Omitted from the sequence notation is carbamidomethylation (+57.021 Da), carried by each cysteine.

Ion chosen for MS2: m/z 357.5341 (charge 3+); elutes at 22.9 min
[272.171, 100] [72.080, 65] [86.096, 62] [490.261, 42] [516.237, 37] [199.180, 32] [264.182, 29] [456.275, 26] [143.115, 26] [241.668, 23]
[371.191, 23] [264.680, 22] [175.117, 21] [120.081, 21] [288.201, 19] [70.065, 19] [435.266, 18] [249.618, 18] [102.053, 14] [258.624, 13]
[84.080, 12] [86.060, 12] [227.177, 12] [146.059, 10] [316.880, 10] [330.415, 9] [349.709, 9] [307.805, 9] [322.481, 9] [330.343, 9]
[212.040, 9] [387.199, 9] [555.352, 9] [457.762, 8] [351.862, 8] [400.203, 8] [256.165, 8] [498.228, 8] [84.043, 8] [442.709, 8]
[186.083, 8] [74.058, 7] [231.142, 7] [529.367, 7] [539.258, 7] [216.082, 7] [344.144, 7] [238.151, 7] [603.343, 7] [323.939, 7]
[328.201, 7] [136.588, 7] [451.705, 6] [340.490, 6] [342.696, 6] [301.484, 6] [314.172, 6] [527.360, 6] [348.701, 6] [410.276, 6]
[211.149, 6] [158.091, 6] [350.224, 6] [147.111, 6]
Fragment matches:
  175.117 y1 +R
  272.171 y2 +P
  136.588 y2++
  387.199 y3 +D
  516.237 y4 +E
  258.624 y4++
  456.275 b4
  555.352 b5 +V
  342.696 b6++ +E
  400.203 b7++ +D
  158.091 y1-NH3
  498.228 y4-H2O
  249.618 y4-H2O++
  351.862 precursor-NH3+++
  344.144 internal VED
  70.065 imm(P)
  72.080 imm(V)
  84.043 imm(E-H2O)
  84.080 imm(K-NH3)
  86.096 imm(L/I)
  102.053 imm(E)
Top candidate: IKDVVEDPR, probability 98%
Modified residues: none | Formula: C46H79N13O16 | Precursor error: +3.4 ppm | Explained intensity: 48% | Cleavages seen: 5 of 8 | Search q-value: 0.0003 | Protein: dihydrolipoyllysine-residue succinyltransferase (L484_011938, W9R4B7) | Measured neutral mass: 1069.580 Da | Order not shown by the fragments: I1-V4

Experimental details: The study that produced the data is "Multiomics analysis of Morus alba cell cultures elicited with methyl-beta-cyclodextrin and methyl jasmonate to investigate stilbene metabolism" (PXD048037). The sample was prepared from Morus alba. Sample conditions: material: suspension culture cells; extract: total protein, phenol extraction, tryptic digest. Protease for the digest: trypsin. Acquisition details: instrument 6550 iFunnel Q-TOF LC/MS, fragmentation CID.